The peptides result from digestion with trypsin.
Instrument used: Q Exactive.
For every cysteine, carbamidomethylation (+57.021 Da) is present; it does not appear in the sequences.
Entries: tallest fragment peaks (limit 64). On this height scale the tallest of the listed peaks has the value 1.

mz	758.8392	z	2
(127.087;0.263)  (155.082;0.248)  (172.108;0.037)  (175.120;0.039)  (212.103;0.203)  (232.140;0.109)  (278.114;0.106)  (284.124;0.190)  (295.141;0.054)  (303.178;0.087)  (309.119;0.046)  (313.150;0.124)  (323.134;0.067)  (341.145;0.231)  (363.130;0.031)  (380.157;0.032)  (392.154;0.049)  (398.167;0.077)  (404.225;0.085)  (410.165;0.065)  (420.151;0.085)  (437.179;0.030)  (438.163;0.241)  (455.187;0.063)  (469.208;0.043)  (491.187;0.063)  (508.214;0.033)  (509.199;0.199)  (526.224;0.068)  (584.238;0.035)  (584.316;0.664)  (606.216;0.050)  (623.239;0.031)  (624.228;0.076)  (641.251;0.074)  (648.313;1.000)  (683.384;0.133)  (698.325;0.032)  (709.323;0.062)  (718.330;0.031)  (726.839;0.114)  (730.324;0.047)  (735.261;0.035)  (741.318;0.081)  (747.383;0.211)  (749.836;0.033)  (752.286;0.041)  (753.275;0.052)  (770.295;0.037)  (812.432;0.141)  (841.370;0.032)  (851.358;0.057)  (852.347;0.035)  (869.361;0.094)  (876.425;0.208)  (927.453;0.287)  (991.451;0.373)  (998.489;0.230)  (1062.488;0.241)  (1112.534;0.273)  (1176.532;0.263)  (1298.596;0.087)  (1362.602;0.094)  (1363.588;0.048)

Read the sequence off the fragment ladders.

Precursor at m/z 758.8392 and 2+, hence neutral mass 1515.664 Da.

y ladder, read from the C-terminal end, beginning with water plus a proton (19.018):
y1 175.120: +156.102 = R
y2 232.140: +57.020 = G
y3 303.178: +71.038 = A
y4 404.225: +101.047 = T
y6 648.313: +244.088 = a gap, perhaps D + E, or M(+15.99) + P
y7 747.383: +99.070 = V
y8 876.425: +129.042 = E
y9 991.451: +115.026 = D
y10 1062.488: +71.037 = A
y11 1176.532: +114.044 = N
y 1362.602: +186.070 = a gap, perhaps W, or A + D, or E + G
What remains between the final y ion and the whole peptide (MH+)? 154.07 = a gap, perhaps G + P

Reading from the N-terminal end, the b series starts at a proton (1.007):
b2 155.082: +154.075 = a gap, perhaps G + P
b3 212.103: +57.021 = G
b4 341.145: +129.042 = E
b5 455.187: +114.042 = N
b6 526.224: +71.037 = A
b7 641.251: +115.027 = D
b8 770.295: +129.044 = E
b9 869.361: +99.066 = V

These steps get as far as (154.075 Da)GENADEV(244.088 Da)TAGR, leaving the gaps open.

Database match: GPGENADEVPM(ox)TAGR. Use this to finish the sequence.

154.075: GP, 154.074 by calculation
244.088: PM(ox), 244.088 by calculation
The whole peptide comes to 1515.662 Da, against 1515.664 measured.

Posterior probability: 0.99
Fragment assignments:
y1 +R	175.120
y2 +G	232.140
y3 +A	303.178
y4 +T	404.225
y6 +PM(ox)	648.313
y7 +V	747.383
y8 +E	876.425
y9 +D	991.451
y10 +A	1062.488
y11 +N	1176.532
y13 +GE	1362.602
y14^2+ +P	730.324
b2 +GP	155.082
b3 +G	212.103
b4 +E	341.145
b5 +N	455.187
b6 +A	526.224
b7 +D	641.251
b8 +E	770.295
b9 +V	869.361
y6-CH4SO	584.316
y7-CH4SO	683.384
y9-CH4SO	927.453
y10-CH4SO	998.489
y11-CH4SO	1112.534
y13-CH4SO	1298.596
y14-CH4SO^2+	698.325
b4-H2O	323.134
b5-H2O	437.179
b5-NH3	438.163
b6-H2O	508.214
b6-NH3	509.199
b7-H2O	623.239
b7-NH3	624.228
b8-H2O	752.286
b8-NH3	753.275
b9-H2O	851.358
a2	127.087
a4	313.150
a9	841.370
precursor-CH4SO^2+	726.839
precursor-H2O^2+	749.836
int(PGE)	284.124
int(PGEN)	398.167
int(PGENA)	469.208